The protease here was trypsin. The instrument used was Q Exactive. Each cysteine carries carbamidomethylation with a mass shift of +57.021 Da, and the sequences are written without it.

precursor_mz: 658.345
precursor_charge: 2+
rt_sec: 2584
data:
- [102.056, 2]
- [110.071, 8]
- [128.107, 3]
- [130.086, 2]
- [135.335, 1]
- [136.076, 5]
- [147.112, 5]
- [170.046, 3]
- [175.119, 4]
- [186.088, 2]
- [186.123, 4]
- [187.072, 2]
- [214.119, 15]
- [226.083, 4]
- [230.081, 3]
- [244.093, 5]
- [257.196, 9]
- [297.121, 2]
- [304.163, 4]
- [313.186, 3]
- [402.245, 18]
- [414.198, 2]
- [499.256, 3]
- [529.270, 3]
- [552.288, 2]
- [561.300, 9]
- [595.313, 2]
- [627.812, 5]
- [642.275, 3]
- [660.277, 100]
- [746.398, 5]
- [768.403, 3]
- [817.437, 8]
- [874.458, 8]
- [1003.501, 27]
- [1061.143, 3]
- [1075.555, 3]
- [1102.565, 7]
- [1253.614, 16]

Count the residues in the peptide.
Length: 11 residues.

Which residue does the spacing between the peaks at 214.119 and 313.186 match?
The difference is 99.067, which corresponds to valine (V), residue mass 99.068.

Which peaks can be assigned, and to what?
ion	m/z
E immonium	102.06
y1	175.12
a2	186.12
b2	214.12
y2	304.16
b3	313.19
internal NVEA	414.20
y4	561.30
y7	874.46
y8	1003.50
y9	1102.57

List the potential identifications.
VNVEAELKEER
ID confidence: confident, 99%